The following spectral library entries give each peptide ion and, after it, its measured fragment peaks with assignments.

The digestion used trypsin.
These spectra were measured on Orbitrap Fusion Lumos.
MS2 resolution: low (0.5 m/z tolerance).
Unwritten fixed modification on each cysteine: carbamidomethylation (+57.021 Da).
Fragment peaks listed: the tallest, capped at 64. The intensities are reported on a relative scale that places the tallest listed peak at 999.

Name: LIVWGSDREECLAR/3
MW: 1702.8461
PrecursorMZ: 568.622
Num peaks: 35
199.2 106 a2
227.2 81 b2
256.2 11
326.3 15
357.9 13
454.7 10
467.4 44 y7++
472.4 23
519.4 12
524.9 10
530.0 50
540.4 10
579.5 30
587.9 12
597.0 276 y10++
623.0 39
642.7 21
651.5 105
672.7 15
676.7 13
681.1 30
690.1 603 y11++
715.8 13
725.1 41
730.9 40
739.6 999 y12++
773.7 11
782.7 24
796.2 119 y13++
817.2 21
826.2 57
907.3 17
951.2 33
1175.6 21 y10-NH3
1303.7 14
Confidence in the match: 0.99

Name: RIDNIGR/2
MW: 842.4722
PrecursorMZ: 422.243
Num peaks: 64
157.1 27 y1-H2O
158.1 56 y1-NH3
175.2 103 y1
183.2 31
197.2 19
210.1 19
211.3 15
215.2 64 y2-NH3
225.3 34
232.2 21 y2
253.3 15
270.3 27 b2
284.2 23
287.2 19
292.9 15
313.3 32
326.0 27
328.1 24
329.1 15
335.3 18
344.1 14
345.4 36 y3
349.9 16
357.7 14
365.2 17
368.3 42 b3-NH3
383.6 26
385.3 276 b3
392.9 132
395.1 16
396.5 23
399.6 22
400.4 25
401.4 39
404.0 53
405.1 97
413.8 999
439.7 36
440.6 21
442.4 48 y4-NH3
454.5 27
459.3 373 y4
466.4 16
473.3 15
482.3 64 b4-NH3
499.3 252 b4
525.4 16
539.4 14
556.4 20 y5-H2O
557.3 31 y5-NH3
567.4 44
574.4 224 y5
584.4 145 a5
595.4 40 b5-NH3
612.4 152 b5
625.5 17
641.4 47 a6
652.4 66 b6-NH3
669.4 272 b6
670.3 29
687.4 407 y6
697.4 57
767.5 27
784.5 231
Confidence in the match: 0.99